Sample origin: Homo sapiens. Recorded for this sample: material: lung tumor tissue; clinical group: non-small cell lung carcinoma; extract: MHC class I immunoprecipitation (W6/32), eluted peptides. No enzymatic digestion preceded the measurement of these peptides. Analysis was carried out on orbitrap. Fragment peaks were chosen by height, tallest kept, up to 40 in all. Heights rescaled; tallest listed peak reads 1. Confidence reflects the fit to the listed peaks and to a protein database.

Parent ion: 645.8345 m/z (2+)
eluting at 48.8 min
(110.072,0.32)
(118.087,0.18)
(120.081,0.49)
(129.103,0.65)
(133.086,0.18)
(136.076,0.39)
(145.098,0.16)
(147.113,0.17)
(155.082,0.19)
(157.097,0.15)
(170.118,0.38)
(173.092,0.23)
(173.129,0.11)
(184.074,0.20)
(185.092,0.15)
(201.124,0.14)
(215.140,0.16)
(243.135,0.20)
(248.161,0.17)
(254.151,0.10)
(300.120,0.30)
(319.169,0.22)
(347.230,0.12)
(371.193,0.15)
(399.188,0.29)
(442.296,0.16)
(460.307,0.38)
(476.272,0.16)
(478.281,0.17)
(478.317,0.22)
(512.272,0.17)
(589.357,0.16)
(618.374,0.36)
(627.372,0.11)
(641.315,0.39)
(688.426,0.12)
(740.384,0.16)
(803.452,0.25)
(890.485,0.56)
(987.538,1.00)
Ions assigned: 987.54 = y9 | 129.10 = y1-18 | 890.49 = y8 | 641.32 = internal PSDVLE | 300.12 = internal PSD | 399.19 = internal PSDV | 803.45 = y7 | 173.09 = b2 | 155.08 = b2-18 | 512.27 = internal PSDVL | 248.16 = y2 | 147.11 = y1 | 145.10 = a2 | 476.27 = y4 | 589.36 = y5 | 688.43 = y6 | 347.23 = y3
Leading candidate: ATMPSDVLEVTK
Chance of being right: 99%
Other candidates: none in contention
PTMs: none
Protein's organism: Homo sapiens
Neutral mass: 1289.654 Da
Residues the ladder does not order: A1-T2